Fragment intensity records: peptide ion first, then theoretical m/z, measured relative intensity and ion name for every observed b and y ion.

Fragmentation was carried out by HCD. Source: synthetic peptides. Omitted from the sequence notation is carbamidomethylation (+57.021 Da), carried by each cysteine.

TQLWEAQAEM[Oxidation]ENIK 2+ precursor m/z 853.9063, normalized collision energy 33
147.113 13 y1
230.114 100 b2
343.198 31 b3
374.240 7 y3
503.282 8 y4
529.277 4 b4
650.318 5 y5
658.320 5 b5
779.360 13 y6
850.398 18 y7
978.456 13 y8
1049.493 30 y9
1178.536 24 y10
1204.530 41 b10
1364.615 15 y11
1477.699 8 y12

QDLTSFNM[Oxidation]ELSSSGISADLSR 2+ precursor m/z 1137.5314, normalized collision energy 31
175.119 34 y1
244.093 38 b2
262.151 29 y2
357.177 51 b3
375.235 45 y3
458.225 25 b4
490.262 26 y4
545.257 4 b5
561.299 27 y5
648.331 95 y6
692.325 8 b6
734.851 5 y14^2
761.415 14 y7
791.872 2 y15^2
806.368 5 b7
818.437 44 y8
865.407 5 y16^2
905.469 48 y9
953.403 5 b8
959.447 1 y18^2
992.501 42 y10
1015.989 1 y19^2
1073.502 2 y20^2
1079.533 100 y11
1082.446 2 b9
1192.617 40 y12
1195.530 9 b10
1282.562 2 b11
1321.659 23 y13
1369.594 1 b12
1456.626 2 b13
1468.695 15 y14
1582.738 33 y15
1729.806 4 y16
1816.838 11 y17
1899.828 1 b18
1917.886 1 y18

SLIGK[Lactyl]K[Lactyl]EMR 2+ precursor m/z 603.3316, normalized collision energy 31
175.119 36 y1
201.123 55 b2
286.176 1 b5^2
306.159 11 y2
314.207 17 b3
371.229 48 b4
386.234 2 b6^2
418.221 8 y5^2
435.202 11 y3
503.273 32 y7^2
559.816 2 y8^2
571.345 3 b5
635.318 17 y4
771.461 1 b6
835.434 15 y5
892.456 100 y6
900.504 1 b7
1005.540 35 y7

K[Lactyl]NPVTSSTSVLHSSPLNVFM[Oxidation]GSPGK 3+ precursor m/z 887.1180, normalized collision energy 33
147.113 26 y1
204.134 7 y2
301.187 64 y3
315.166 99 b2
412.219 11 b3
445.241 17 y5
592.276 12 y6
739.344 10 y7
887.447 100 b8
1024.510 13 y20^2
1075.033 30 y21^2
1162.593 23 y11
1173.094 40 y23^2
1249.625 11 y12
1336.657 22 y13
1473.715 14 y14

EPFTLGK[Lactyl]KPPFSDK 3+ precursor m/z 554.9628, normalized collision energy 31
147.113 100 y1
175.090 5 y3^2
227.103 38 b2
262.140 16 y2
297.150 3 y5^2
345.676 17 y6^2
349.172 14 y3
374.171 3 b3
409.724 10 y7^2
509.782 4 y8^2
538.293 63 y9^2
584.324 3 b10^2
593.293 20 y5
594.835 48 y10^2
645.359 50 y11^2
690.346 92 y6
718.893 25 y12^2
767.419 1 y13^2
818.441 13 y7
973.535 1 b8
1075.578 8 y9
1188.662 2 y10

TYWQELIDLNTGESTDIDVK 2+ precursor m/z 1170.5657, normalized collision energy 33
147.113 55 y1
265.118 58 b2
361.208 75 y3
451.198 89 b3
589.319 63 y5
777.399 67 y7
821.383 71 b6
963.463 73 y9
1064.511 71 y10
1178.554 100 y11
1406.665 95 y13

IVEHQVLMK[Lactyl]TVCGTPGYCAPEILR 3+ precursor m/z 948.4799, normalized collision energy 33
175.119 55 y1
213.160 17 b2
240.134 12 b4^2
288.203 31 y2
401.287 15 y3
479.261 14 b4
607.320 51 b5
626.342 19 b10^2
627.382 71 y5
667.332 12 y12^2
698.420 43 y6
706.388 81 b6
819.472 96 b7
950.513 100 b8
1078.535 48 y9
1150.629 56 b9
1251.677 17 b10
1333.657 9 y12
1350.745 17 b11
1567.797 9 b13

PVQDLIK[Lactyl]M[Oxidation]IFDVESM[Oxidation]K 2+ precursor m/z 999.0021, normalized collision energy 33
147.113 18 y1
197.128 42 b2
294.148 14 y2
325.187 53 b3
381.180 28 y3
440.214 100 b4
510.223 22 y4
553.298 66 b5
609.291 18 y5
666.315 4 y10^2
666.382 19 b6
724.318 15 y6
866.498 15 b7
871.387 23 y7
984.471 10 y8
1013.534 9 b8
1126.618 7 b9
1131.506 11 y9
1331.622 18 y10
1444.706 6 y11
1672.817 5 y13

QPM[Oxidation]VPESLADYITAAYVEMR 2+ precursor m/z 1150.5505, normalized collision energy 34
175.119 29 y1
226.119 31 b2
306.159 35 y2
435.202 16 y3
940.456 39 y8
1216.603 51 y10
1331.630 36 y11
1402.667 59 y12
1515.751 18 y13
1602.783 24 y14
1828.879 100 y16